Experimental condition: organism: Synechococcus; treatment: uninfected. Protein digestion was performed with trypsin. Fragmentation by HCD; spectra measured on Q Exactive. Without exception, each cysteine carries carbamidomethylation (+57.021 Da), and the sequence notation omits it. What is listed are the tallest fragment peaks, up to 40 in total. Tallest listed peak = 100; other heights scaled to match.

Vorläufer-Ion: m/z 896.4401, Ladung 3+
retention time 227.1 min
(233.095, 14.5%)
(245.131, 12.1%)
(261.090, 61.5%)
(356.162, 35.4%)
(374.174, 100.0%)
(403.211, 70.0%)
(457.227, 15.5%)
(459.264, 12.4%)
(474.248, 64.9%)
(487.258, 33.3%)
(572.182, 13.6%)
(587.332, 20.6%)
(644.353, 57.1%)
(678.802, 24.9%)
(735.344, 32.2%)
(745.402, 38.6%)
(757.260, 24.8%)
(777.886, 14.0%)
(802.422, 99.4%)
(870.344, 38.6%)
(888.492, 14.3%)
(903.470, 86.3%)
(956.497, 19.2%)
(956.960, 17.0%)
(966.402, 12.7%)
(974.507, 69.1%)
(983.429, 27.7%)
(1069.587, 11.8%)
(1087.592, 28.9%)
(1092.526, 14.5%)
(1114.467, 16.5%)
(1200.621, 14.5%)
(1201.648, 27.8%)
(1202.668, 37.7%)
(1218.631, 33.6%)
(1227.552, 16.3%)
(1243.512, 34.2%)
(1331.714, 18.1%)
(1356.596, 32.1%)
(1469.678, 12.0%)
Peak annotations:
  374.174 b3
  802.422 y8
  903.470 y9
  403.211 y3
  974.507 y10
  474.248 y4
  261.090 b2
  644.353 y6
  745.402 y7
  356.162 b3-H2O
  1243.512 b11
  1218.631 y12
  487.258 b4
  1356.596 b12
  1087.592 y11
  587.332 y5
  956.497 y10-H2O
  1331.714 y13
  233.095 a2
  1092.526 y21-NH3++
  1200.621 y12-H2O
  572.182 internal PDDED
  459.264 a4
  245.131 internal ML
  1469.678 b13
  1069.587 y11-H2O
Call: EMLLPDDEDANIIMLATGTGIAPMR
Assignment confidence: confident
Monoisotopic mass: 2686.3016 Da
Error: -1.2 ppm
Explained intensity: 76%
Observed mass: 2686.298 Da